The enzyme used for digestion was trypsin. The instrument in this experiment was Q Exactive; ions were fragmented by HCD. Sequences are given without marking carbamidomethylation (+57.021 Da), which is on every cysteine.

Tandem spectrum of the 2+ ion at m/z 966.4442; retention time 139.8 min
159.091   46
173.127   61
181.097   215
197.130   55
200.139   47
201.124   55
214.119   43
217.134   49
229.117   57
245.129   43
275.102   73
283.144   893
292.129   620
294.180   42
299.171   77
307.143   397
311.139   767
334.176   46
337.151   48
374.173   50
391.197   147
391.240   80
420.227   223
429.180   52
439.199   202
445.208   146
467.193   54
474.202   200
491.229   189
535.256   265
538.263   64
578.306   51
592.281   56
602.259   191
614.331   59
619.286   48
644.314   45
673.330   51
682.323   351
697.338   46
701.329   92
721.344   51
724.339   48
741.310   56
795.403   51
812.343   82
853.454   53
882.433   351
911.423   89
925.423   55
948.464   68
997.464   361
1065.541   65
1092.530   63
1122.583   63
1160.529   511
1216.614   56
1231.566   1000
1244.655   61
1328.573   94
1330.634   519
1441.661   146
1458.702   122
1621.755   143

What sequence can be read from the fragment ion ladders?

A neutral mass of 1930.874 Da follows from the precursor at m/z 966.4442 with charge 2+.

Start at 19.018 (water plus a proton) and follow the y series from the C-terminus:
y2 307.143: +288.125 = a gap consistent with C(+57.02) + K
y3 420.227: +113.084 = L/I
y4 535.256: +115.029 = D
y5 682.323: +147.067 = F
y6 795.403: +113.080 = L/I
y7 882.433: +87.030 = S
y8 997.464: +115.031 = D
y9 1160.529: +163.065 = Y
y10 1231.566: +71.037 = A
y11 1330.634: +99.068 = V
y12 1458.702: +128.068 = Q
y13 1621.755: +163.053 = Y
Whole peptide (MH+) minus the last y ion: 310.13 = a gap consistent with F + Y

From the N-terminus, the b series, with one proton (1.007) as its origin:
b2 311.139: +310.132 = a gap consistent with F + Y
b3 474.202: +163.063 = Y
b4 602.259: +128.057 = Q
b5 701.329: +99.070 = V

That gives (310.132 Da)YQVAYDSLFDL(288.125 Da); these steps do not settle the rest. Mass does not tell L from I, so L stands for either.

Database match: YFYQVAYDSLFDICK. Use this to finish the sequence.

YF accounts for the 310.132 gap (calc. 310.132).
C(+57.02)K accounts for the 288.125 gap (calc. 288.126).
Calculated mass 1930.881 Da; observed 1930.874 Da.

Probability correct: 0.99
Ion assignments: [(307.143, "y2 +CK"), (420.227, "y3 +I"), (535.256, "y4 +D"), (682.323, "y5 +F"), (795.403, "y6 +L"), (882.433, "y7 +S"), (997.464, "y8 +D"), (1160.529, "y9 +Y"), (1231.566, "y10 +A"), (1330.634, "y11 +V"), (1458.702, "y12 +Q"), (1621.755, "y13 +Y"), (311.139, "b2 +YF"), (474.202, "b3 +Y"), (602.259, "b4 +Q"), (701.329, "b5 +V"), (1441.661, "y12-NH3"), (283.144, "a2"), (673.330, "a5"), (173.127, "internal SL-CO"), (201.124, "internal SL"), (229.117, "internal DI"), (292.129, "internal YQ"), (299.171, "internal QVA"), (334.176, "internal VAY"), (391.197, "internal YQV"), (439.199, "internal FYQ"), (538.263, "internal FYQV")]